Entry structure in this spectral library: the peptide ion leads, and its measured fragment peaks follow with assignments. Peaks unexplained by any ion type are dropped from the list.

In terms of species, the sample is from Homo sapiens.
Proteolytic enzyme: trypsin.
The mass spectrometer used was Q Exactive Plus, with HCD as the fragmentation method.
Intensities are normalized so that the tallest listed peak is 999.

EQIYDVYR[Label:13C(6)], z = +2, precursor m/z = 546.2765
[136.0759,654] (imm(Y));[181.1392,999] (y1);[240.0984,422] (b2-H2O)
[443.2688,337] (y3);[558.3020,469] (y4);[721.3622,893] (y5)
[834.4435,515] (y6)
Match confidence: 99%

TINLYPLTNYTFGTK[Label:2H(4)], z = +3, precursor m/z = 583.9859
[151.1386,58] (y1);[159.0771,55] (internal GT);[187.1443,999] (a2)
[200.1396,263] (internal IN-CO);[215.1389,190] (b2);[216.0989,65] (internal TN)
[228.1339,271] (internal IN);[252.1860,58] (y2);[309.2073,99] (y3)
[329.1823,339] (b3);[391.1972,200] (internal NLY);[442.2645,230] (b4)
[456.2746,159] (y4);[557.3229,188] (y5);[564.3024,77] (y10-H2O^2)
[564.8083,85] (y10-H2O^2 isotope);[577.3326,66] (a5);[587.3231,82] (b5-H2O)
[605.3273,67] (b5);[702.3823,60] (b6);[720.3849,162] (y6)
[834.4324,196] (y7);[935.4768,223] (y8);[1127.6033,72] (y10-H2O)
[1128.5997,98] (y10-NH3);[1145.6074,102] (y10)
Match confidence: 99%

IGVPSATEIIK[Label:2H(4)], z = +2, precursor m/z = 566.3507
[133.1279,157] (y1-H2O);[134.1119,128] (y1-NH3);[151.1385,272] (y1)
[171.1130,470] (b2);[431.7631,851] (y8^2);[486.2192,231] (internal PSATE)
[599.3025,283] (internal PSATEI);[678.4339,133] (y6);[765.4684,360] (y7)
[862.5211,999] (y8);[1018.6104,107] (y10)
Match confidence: 99%

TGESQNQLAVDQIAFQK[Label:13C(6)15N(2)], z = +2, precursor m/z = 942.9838
[155.1268,137] (y1);[159.0772,226] (b2);[216.0982,184] (internal SQ)
[243.1093,138] (internal QN);[244.0936,84] (internal DQ);[265.1755,88] (y2-H2O)
[266.1592,173] (y2-NH3);[276.1341,93] (internal FQ);[283.1855,199] (y2)
[288.1198,253] (b3);[375.1499,131] (b4);[430.2551,399] (y3)
[485.1969,132] (b5-H2O);[501.2910,594] (y4);[503.2083,127] (b5)
[600.2271,120] (b6-NH3);[614.3790,173] (y5);[617.2485,134] (b6)
[725.4083,80] (y6-NH3);[728.2836,203] (b7-NH3);[742.4383,196] (y6)
[841.3678,107] (b8-NH3);[857.4625,520] (y7);[956.5302,510] (y8)
[1027.5670,999] (y9);[1140.6522,672] (y10);[1268.7203,175] (y11)
[1382.7518,334] (y12)
Match confidence: 99%

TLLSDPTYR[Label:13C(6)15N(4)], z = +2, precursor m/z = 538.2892
[136.0755,22] (imm(Y));[173.1286,43] (internal LS-CO);[185.1275,53] (y1)
[187.1443,999] (a2);[199.1810,31] (internal LL-CO);[201.1239,38] (internal LS)
[215.1392,373] (b2);[227.1758,13] (internal LL);[273.6493,10] (y4^2)
[298.1387,11] (internal LSD-H2O);[316.1502,13] (internal LSD);[328.2230,18] (b3)
[348.1915,10] (y2);[546.2916,776] (y4);[661.3206,61] (y5)
[748.3508,279] (y6);[843.4246,20] (y7-H2O);[861.4347,457] (y7)
[974.5151,11] (y8)
Match confidence: 99%

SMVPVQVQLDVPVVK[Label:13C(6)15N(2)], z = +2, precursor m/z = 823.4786
[155.1277,117] (y1);[169.1338,518] (internal VP-CO);[191.0851,621] (a2)
[197.1288,407] (internal VP);[219.0800,999] (b2);[228.1342,131] (internal VQ)
[254.1956,170] (y2);[296.1973,106] (internal VPV);[318.1495,117] (b3)
[325.1875,670] (internal PVQ);[424.2561,214] (internal VPVQ);[450.3162,706] (y4)
[549.3875,276] (y5);[552.3154,138] (internal PVQVQ);[557.8391,125] (y10-H2O^2)
[656.3931,78] (y12-NH3^2);[664.4147,225] (y6);[664.9061,359] (y12^2)
[777.4975,232] (y7);[888.5338,90] (y8-NH3);[905.5564,377] (y8)
[1004.6232,389] (y9);[1115.6582,106] (y10-NH3);[1132.6808,352] (y10)
[1231.7498,111] (y11);[1328.8068,586] (y12)
Match confidence: 99%